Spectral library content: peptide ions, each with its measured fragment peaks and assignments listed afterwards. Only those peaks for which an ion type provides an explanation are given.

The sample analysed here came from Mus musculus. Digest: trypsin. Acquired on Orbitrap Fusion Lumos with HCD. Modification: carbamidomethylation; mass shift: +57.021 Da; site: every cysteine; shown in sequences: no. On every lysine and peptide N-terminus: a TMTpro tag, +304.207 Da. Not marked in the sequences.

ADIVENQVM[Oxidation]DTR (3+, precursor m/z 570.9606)
101.07 <3> Q immonium,
102.06 <8> E immonium,
175.12 <7> y1,
201.12 <2> int(DI-CO),
226.08 <10> int(EN-H2O),
229.12 <3> int(DI),
243.11 <5> int(NQ),
244.09 <3> int(EN),
259.14 <2> y2-NH3,
276.17 <51> y2,
305.21 <4> whole tag,
376.25 <6> b1,
391.19 <7> y3,
474.23 <11> y4-CH4SO,
491.28 <86> b2,
538.23 <17> y4,
573.30 <18> y5-CH4SO,
576.37 <9> a3,
604.36 <100> b3,
637.30 <16> y5,
675.44 <3> a4,
701.36 <7> y6-CH4SO,
703.43 <40> b4,
748.33 <3> y6-NH3,
765.36 <5> y6,
815.40 <17> y7-CH4SO,
832.48 <15> b5,
862.37 <3> y7-NH3,
879.40 <11> y7,
944.44 <15> y8-CH4SO,
946.52 <4> b6,
990.43 <2> y8-H2O,
991.42 <4> y8-NH3,
1008.44 <7> y8
Reliability: 0.99

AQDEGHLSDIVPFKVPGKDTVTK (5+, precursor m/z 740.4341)
110.07 <52> H immonium,
167.09 <8> int(GH-CO),
195.09 <4> int(GH),
305.21 <12> whole tag,
316.15 <15> int(LSD),
376.25 <10> b1,
451.32 <19> y1,
471.73 <72> b6++,
504.31 <5> b2,
528.28 <22> b7++,
552.37 <13> y2,
562.78 <6> b8-H2O++,
571.79 <10> b8++,
619.34 <31> b3,
620.30 <12> b9-H2O++,
629.31 <100> b9++,
651.44 <4> y3,
677.43 <13> int(PFK),
685.85 <23> b10++,
720.39 <5> a4,
727.45 <49> y8++,
735.38 <8> b11++,
743.80 <42> y12+++,
748.38 <18> b4,
752.49 <12> y4,
776.50 <27> int(VPFK),
776.82 <11> y13+++,
776.98 <8> y9++,
805.40 <75> b5,
867.50 <7> y5,
881.87 <13> y16+++,
919.56 <5> y17+++,
942.46 <5> b6,
1115.19 <13> y12++,
1257.60 <4> b9,
1453.89 <16> y8,
1469.75 <4> b11
Reliability: 0.99

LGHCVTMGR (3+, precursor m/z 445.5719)
104.05 <2> M immonium,
110.07 <87> H immonium,
112.09 <3> R-NH3 immonium,
158.09 <8> y1-NH3,
167.09 <6> int(GH-CO),
175.12 <15> y1,
195.09 <5> int(GH),
201.12 <2> int(VT),
205.10 <6> int(TM-CO),
215.09 <3> int(TM-H2O),
215.11 <12> y2-NH3,
232.11 <13> int(CV-CO),
232.14 <7> y2,
233.10 <3> int(TM),
260.11 <5> int(CV),
298.10 <2> int(HC),
305.21 <9> whole tag,
306.69 <17> b3++,
343.14 <5> int(CVT-H2O),
346.15 <9> y3-NH3,
355.12 <2> int(GHC),
361.15 <8> int(CVT),
363.18 <12> y3,
386.71 <8> b4++,
390.30 <10> a1,
418.30 <29> b1,
430.70 <6> y7++,
447.20 <6> y4-NH3,
459.21 <2> y8++,
464.23 <49> y4,
475.32 <100> b2,
477.76 <2> b6-H2O++,
545.29 <3> y5-H2O,
546.27 <2> y5-NH3,
563.30 <39> y5,
584.38 <13> a3,
612.38 <21> b3,
705.32 <2> y6-H2O,
706.30 <4> y6-NH3,
723.33 <55> y6,
860.39 <5> y7,
917.41 <15> y8
Reliability: 0.99

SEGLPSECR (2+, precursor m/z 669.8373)
175.12 <51> y1,
305.21 <18> whole tag,
318.12 <25> y2-NH3,
335.15 <100> y2,
392.25 <16> b1,
521.29 <19> b2,
578.31 <40> b3,
631.25 <46> y5-NH3,
648.28 <50> y5,
660.83 <21> precursor-H2O++,
663.40 <32> a4,
691.40 <75> b4,
761.36 <15> y6,
818.38 <69> y7,
947.42 <16> y8,
1004.52 <16> b7,
1164.55 <19> b8
Reliability: 0.99

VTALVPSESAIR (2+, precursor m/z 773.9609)
175.12 <39> y1,
305.21 <52> whole tag,
376.29 <19> a1,
404.28 <64> b1,
446.27 <33> y4,
472.20 <11> int(PSESA),
505.33 <12> b2,
576.37 <32> b3,
689.45 <44> b4,
742.38 <10> y7-NH3,
759.40 <46> y7,
760.53 <9> a5,
764.95 <11> precursor-H2O++,
788.52 <65> b5,
858.46 <16> y8,
971.55 <19> y9,
1042.59 <19> y10,
1125.63 <9> y11-H2O,
1143.64 <100> y11
Reliability: 0.99